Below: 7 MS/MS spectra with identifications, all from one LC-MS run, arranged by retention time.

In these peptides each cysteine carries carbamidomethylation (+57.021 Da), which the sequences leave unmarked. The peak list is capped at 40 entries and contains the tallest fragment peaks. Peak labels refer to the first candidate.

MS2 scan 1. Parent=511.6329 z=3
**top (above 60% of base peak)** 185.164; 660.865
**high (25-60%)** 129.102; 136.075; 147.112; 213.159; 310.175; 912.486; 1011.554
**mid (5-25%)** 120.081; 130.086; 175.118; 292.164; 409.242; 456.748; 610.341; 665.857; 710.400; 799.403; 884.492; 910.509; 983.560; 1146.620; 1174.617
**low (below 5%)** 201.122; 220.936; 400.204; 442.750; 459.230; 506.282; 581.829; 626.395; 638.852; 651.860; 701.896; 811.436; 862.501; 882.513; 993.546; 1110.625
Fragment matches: 147.112 [y(1)] | 310.175 [y(2)] | 409.242 [y(3)] | 862.501 [y(8)] | 581.829 [y(11)++] | 610.341 [y(12)++] | 660.865 [y(13)++] | 710.400 [y(14)++] | 213.159 [b(2)] | 1011.554 [b(11)] | 506.282 [b(11)++] | 129.102 [y(1)-H2O] | 130.086 [y(1)-NH3] | 292.164 [y(2)-H2O] | 651.860 [y(13)-H2O++] | 993.546 [b(11)-H2O] | 185.164 [a(2)] | 983.560 [a(11)] | 201.122 [int. VT] | 136.075 [Y immonium]
Possible identities:
#1 LVTGSGRPTAALVYK	very high
Elemental formula: C69H117N19O20; Theoretical neutral mass: 1531.8722 Da; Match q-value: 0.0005

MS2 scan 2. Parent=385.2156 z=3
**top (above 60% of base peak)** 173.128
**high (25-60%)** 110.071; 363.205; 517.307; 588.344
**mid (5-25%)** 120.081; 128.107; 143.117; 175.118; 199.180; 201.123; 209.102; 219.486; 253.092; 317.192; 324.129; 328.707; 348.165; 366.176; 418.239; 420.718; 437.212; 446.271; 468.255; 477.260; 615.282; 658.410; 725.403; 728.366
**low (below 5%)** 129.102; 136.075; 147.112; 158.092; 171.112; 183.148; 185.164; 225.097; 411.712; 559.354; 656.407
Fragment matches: 175.118 [y(1)] | 317.192 [y(3)] | 418.239 [y(4)] | 517.307 [y(5)] | 588.344 [y(6)] | 725.403 [y(7)] | 363.205 [y(7)++] | 420.718 [y(8)++] | 477.260 [y(9)++] | 201.123 [b(2)] | 158.092 [y(1)-NH3] | 411.712 [y(8)-H2O++] | 468.255 [y(9)-H2O++] | 173.128 [a(2)] | 143.117 [int. AV-CO] | 171.112 [int. AV] | 209.102 [int. HA] | 225.097 [int. DH-CO] | 253.092 [int. DH] | 324.129 [int. DHA] | 366.176 [int. LDH] | 437.212 [int. LDHA] | 110.071 [H immonium]
Possible identities:
#1 SLLDHAVTAAR	very high
Elemental formula: C49H84N16O16; Theoretical neutral mass: 1152.6251 Da; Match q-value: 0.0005

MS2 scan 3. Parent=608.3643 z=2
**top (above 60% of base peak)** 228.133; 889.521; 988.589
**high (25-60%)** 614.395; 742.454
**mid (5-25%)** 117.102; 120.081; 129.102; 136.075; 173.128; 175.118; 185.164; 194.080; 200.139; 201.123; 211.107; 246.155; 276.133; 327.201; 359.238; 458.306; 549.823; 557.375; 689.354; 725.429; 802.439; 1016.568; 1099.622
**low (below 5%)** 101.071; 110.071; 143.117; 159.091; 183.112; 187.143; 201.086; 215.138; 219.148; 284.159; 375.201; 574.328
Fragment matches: 175.118 [y(1)] | 246.155 [y(2)] | 359.238 [y(3)] | 458.306 [y(4)] | 557.375 [y(5)] | 614.395 [y(6)] | 742.454 [y(7)] | 889.521 [y(8)] | 988.589 [y(9)] | 228.133 [b(2)] | 327.201 [b(3)] | 725.429 [y(7)-NH3] | 1099.622 [y(10)-NH3] | 211.107 [b(2)-NH3] | 200.139 [a(2)] | 276.133 [int. FQ] | 375.201 [int. QVF] | 101.071 [Q immonium] | 120.081 [F immonium]
Possible identities:
#1 VQVFQGVVIAR	very high
Elemental formula: C56H94N16O14; Theoretical neutral mass: 1214.7135 Da; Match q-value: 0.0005

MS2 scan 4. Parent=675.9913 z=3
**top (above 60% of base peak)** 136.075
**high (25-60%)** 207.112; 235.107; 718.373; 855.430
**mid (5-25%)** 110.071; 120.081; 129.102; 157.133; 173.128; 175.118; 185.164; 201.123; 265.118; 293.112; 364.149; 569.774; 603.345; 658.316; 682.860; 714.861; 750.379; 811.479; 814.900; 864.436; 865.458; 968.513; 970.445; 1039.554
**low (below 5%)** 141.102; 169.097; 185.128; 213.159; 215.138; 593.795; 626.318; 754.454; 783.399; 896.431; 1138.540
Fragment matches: 175.118 [y(1)] | 603.345 [y(5)] | 718.373 [y(6)] | 855.430 [y(7)] | 968.513 [y(8)] | 1039.554 [y(9)] | 593.795 [y(10)++] | 658.316 [y(11)++] | 714.861 [y(12)++] | 750.379 [y(13)++] | 814.900 [y(14)++] | 896.431 [y(15)++] | 235.107 [b(2)] | 626.318 [y(11)-CH4SO++] | 682.860 [y(12)-CH4SO++] | 864.436 [y(15)-CH4SO++] | 207.112 [a(2)] | 157.133 [int. AI-CO] | 185.128 [int. AI] | 185.164 [int. IV-CO] | 213.159 [int. IV] | 265.118 [int. YE-CO] | 293.112 [int. YE] | 364.149 [int. AYE] | 110.071 [H immonium] | 136.075 [Y immonium]
Possible identities:
#1 YAYEAIEM[+15.9949]ALHDSEIVR	very high
Elemental formula: C89H136N22O30S; Theoretical neutral mass: 2024.9513 Da; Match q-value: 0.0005

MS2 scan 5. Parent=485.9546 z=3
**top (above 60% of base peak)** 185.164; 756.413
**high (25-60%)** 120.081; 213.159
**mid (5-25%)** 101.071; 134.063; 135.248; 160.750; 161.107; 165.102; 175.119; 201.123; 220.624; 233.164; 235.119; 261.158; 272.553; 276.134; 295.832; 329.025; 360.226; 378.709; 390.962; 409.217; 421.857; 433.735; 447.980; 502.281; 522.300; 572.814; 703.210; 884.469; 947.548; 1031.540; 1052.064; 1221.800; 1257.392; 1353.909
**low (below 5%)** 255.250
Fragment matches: 175.119 [y(1)] | 409.217 [y(3)] | 522.300 [y(4)] | 756.413 [y(6)] | 378.709 [y(6)++] | 884.469 [y(7)] | 1031.540 [y(8)] | 572.814 [y(9)++] | 213.159 [b(2)] | 433.735 [y(7)-H2O++] | 185.164 [a(2)] | 233.164 [int. LF-CO] | 235.119 [int. PH] | 261.158 [int. LF] | 276.134 [int. FQ] | 360.226 [int. VLF] | 101.071 [Q immonium] | 120.081 [F immonium]
Possible identities:
#1 VLVLFQPHLFSR	very high
Elemental formula: C71H110N18O15; Theoretical neutral mass: 1454.8398 Da; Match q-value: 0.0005

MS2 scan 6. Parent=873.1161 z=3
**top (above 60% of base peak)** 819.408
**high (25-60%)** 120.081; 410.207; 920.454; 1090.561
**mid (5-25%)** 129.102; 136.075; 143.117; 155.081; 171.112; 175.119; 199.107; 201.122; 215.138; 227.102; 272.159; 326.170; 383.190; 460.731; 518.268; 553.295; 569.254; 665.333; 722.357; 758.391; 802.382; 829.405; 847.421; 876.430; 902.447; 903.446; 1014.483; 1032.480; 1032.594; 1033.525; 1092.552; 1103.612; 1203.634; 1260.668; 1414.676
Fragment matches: 175.119 [y(1)] | 518.268 [y(5)] | 665.333 [y(6)] | 722.357 [y(7)] | 819.408 [y(8)] | 410.207 [y(8)++] | 920.454 [y(9)] | 460.731 [y(9)++] | 1090.561 [y(11)] | 1203.634 [y(12)] | 1260.668 [y(13)] | 272.159 [b(3)] | 802.382 [y(8)-NH3] | 902.447 [y(9)-H2O] | 143.117 [int. GL-CO] | 155.081 [int. PG] | 171.112 [int. GL] | 199.107 [int. TP] | 215.138 [int. IT] | 227.102 [int. PE] | 326.170 [int. PEV] | 383.190 [int. PEVG] | 553.295 [int. PEVGLG] | 120.081 [F immonium]
Possible identities:
#1 IASSNARFGQPEVGLGITPGFGGTQR	high
Elemental formula: C114H181N35O36; Theoretical neutral mass: 2616.3408 Da; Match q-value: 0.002

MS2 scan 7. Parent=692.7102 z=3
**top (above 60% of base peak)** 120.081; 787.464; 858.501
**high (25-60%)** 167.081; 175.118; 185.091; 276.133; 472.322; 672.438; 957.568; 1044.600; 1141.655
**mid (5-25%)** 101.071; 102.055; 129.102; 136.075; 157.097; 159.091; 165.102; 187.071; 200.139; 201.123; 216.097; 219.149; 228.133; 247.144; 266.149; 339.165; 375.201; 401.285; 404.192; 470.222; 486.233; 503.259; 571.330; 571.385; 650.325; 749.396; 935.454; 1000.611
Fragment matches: 175.118 [y(1)] | 401.285 [y(3)] | 472.322 [y(4)] | 571.385 [y(5)] | 672.438 [y(6)] | 787.464 [y(7)] | 858.501 [y(8)] | 957.568 [y(9)] | 1044.600 [y(10)] | 1141.655 [y(11)] | 571.330 [y(11)++] | 276.133 [b(2)] | 404.192 [b(3)] | 503.259 [b(4)] | 650.325 [b(5)] | 749.396 [b(6)] | 935.454 [b(8)] | 486.233 [b(4)-NH3] | 129.102 [int. VG-CO] | 157.097 [int. VG] | 167.081 [int. PS-H2O] | 185.091 [int. PS] | 187.071 [int. GE] | 200.139 [int. QV-CO] | 201.123 [int. TV] | 219.149 [int. VF-CO] | 228.133 [int. QV] | 247.144 [int. VF] | 375.201 [int. QVF] | 470.222 [int. PSVAD] | 101.071 [Q immonium] | 102.055 [E immonium] | 120.081 [F immonium]
Possible identities:
#1 FQQVFVGEPSVADTVAILR	very high
Elemental formula: C95H150N24O28; Theoretical neutral mass: 2075.1051 Da; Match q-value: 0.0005

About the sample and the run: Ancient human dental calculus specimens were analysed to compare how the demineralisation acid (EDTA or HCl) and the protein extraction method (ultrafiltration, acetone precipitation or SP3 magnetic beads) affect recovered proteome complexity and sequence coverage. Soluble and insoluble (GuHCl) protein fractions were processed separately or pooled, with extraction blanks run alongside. Recorded for this sample: organism: Homo sapiens; material: ancient dental calculus; protein fraction: insoluble (GuHCl). Protease for the digest: trypsin.